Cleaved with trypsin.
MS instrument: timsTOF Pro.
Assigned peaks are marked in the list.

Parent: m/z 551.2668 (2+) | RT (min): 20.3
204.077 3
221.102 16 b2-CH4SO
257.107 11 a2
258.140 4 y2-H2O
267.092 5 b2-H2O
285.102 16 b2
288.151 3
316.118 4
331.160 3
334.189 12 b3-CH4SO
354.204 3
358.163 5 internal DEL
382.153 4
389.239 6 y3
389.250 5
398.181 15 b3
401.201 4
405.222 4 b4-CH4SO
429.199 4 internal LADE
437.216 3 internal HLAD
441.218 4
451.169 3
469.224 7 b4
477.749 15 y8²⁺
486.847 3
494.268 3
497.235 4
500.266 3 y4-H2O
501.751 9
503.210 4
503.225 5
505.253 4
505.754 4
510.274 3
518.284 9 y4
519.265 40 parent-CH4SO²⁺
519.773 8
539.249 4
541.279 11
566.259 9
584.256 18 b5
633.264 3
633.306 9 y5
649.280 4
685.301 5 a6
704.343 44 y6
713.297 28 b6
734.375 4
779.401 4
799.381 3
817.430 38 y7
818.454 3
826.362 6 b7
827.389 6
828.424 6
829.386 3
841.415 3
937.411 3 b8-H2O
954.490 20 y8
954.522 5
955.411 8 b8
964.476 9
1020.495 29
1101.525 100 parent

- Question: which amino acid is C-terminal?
  Lysine, i.e. K.

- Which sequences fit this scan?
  {"M[+15.9949]HLADELEK": "high, 99%"}

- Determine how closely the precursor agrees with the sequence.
  Expected m/z 551.2659; deviation +1.7 ppm.

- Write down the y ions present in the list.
  y3, y4, y5, y6, y7 and y8.

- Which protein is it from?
  Glutathione reductase (CCNA_02387, A0A0H3C9N8), residues 219 to 227.